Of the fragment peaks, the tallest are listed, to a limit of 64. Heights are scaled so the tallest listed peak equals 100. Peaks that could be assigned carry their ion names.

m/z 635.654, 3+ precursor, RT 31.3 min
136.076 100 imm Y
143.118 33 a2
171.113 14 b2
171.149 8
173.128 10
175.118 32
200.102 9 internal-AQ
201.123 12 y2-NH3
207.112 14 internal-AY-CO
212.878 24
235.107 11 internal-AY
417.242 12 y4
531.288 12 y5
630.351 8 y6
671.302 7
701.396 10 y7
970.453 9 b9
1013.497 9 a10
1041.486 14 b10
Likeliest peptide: VAQERADAEAYAVNAQAK, probability 90%
Modifications: none
Formula: C80H129N25O29
Calculated mass: 1903.9388 Da
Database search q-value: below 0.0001
Observed mass: 1903.940 Da
Order taken from the database: V1-A2, Q3-E9, A15-K18

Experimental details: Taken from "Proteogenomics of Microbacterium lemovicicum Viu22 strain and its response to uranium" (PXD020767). The sample originates from Microbacterium sp. LEw-1055. Experimental condition: strain: Viu22. Cleavage enzyme: trypsin. Tandem mass spectra were obtained on Q Exactive HF.